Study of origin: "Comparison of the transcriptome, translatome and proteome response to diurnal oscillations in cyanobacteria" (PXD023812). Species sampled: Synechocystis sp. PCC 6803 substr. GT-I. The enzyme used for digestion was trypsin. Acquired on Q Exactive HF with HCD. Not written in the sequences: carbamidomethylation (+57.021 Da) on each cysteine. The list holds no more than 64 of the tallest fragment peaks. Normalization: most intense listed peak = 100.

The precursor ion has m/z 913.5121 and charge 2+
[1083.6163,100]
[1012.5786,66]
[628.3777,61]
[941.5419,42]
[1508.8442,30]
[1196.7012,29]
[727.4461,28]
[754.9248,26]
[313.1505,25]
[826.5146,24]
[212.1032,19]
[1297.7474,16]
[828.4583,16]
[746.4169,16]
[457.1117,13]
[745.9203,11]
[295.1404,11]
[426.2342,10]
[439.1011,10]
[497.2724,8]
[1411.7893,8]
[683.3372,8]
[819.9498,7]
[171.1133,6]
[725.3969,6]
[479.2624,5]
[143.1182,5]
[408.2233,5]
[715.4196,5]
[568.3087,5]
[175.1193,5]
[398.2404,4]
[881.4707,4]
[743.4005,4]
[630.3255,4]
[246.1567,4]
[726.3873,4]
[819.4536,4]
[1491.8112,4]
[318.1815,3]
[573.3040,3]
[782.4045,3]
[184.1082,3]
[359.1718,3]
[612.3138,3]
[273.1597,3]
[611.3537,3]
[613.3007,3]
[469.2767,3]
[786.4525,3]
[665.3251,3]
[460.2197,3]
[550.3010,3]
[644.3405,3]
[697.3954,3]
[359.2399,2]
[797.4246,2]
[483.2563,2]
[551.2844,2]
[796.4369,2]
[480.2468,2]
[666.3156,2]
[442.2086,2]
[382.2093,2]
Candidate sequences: {"GIFPNTLAADVVPATIAR": "99%"}
Modifications: none | Molecular formula: C83H136N22O24 | Calculated monoisotopic mass: 1825.0098 Da | Precursor error: -0.1 ppm | Cleavages seen: 14 of 17 | Source protein: Orange carotenoid-binding protein (slr1963, P74102) | Protein's organism: Synechocystis sp.
Fragment annotation: 1083.6163 y11 | 1012.5786 y10 | 628.3777 y6 | 941.5419 y9 | 1508.8442 y15 | 1196.7012 y12 | 727.4461 y7 | 754.9248 y15++ | 313.1505 int PNT | 826.5146 y8 | 212.1032 int PN | 1297.7474 y13 | 828.4583 y16++ | 746.4169 y15-NH3++ | 745.9203 y15-H2O++ | 295.1404 int PNT-H2O | 426.2342 int PNTL | 497.2724 int PNTLA | 1411.7893 y14 | 819.9498 y16-NH3++ | 171.1133 b2 | 725.3969 b7-H2O | 143.1182 a2 | 568.3087 int PNTLAA | 175.1193 y1 | 630.3255 b6 | 246.1567 y2 | 726.3873 b7-NH3 | 819.4536 y16-H2O++ | 1491.8112 y15-NH3 | 318.1815 b3 | 184.1082 int PN-CO | 359.1718 int FPN | 612.3138 b6-H2O | 611.3537 y6-NH3 | 613.3007 b6-NH3 | 460.2197 int FPNT | 697.3954 y14-H2O++ | 359.2399 y3 | 797.4246 b8-NH3 | 796.4369 b8-H2O